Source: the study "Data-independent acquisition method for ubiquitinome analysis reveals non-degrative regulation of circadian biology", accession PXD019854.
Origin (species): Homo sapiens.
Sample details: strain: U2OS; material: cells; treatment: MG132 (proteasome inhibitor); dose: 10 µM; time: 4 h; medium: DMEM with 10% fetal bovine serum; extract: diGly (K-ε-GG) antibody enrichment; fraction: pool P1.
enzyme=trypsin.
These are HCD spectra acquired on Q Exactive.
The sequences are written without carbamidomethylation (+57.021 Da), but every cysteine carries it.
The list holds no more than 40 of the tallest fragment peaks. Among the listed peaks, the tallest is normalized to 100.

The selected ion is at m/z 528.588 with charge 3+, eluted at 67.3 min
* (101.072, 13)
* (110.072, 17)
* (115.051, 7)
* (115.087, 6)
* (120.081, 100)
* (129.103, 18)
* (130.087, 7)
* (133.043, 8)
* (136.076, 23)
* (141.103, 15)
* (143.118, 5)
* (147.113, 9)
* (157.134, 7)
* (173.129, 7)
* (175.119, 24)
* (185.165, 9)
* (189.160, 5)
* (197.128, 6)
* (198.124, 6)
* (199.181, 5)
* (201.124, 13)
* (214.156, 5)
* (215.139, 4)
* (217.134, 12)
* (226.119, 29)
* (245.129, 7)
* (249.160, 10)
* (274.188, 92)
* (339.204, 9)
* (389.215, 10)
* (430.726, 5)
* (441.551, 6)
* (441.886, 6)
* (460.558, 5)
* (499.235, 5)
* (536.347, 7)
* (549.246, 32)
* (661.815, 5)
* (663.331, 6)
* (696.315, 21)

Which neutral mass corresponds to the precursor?
Result 1582.742 Da; calc: (m/z − 1.00728) × 3.

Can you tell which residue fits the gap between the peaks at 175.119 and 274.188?
Gap of 99.069 observed, consistent with residue mass 99.068 for valine (V).

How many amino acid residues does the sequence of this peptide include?
11 residues long.

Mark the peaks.
- 175.12: y1 +R
- 274.19: y2 +V
- 389.22: y3 +D
- 549.25: y4 +C
- 696.32: y5 +F
- 245.13: b2 +FP
- 217.13: a2
- 198.12: int PQ-CO
- 226.12: int PQ
- 339.20: int PQL
- 499.24: int PQLC
- 663.33: int LCK[+114.0429]F
- 101.07: imm(Q)
- 120.08: imm(F)
- 133.04: imm(C(cam))

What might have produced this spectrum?
FPQLCK[+114.0429]FCDVR (0.99)

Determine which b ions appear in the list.
b2.

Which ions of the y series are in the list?
y1, y2, y3, y4 and y5.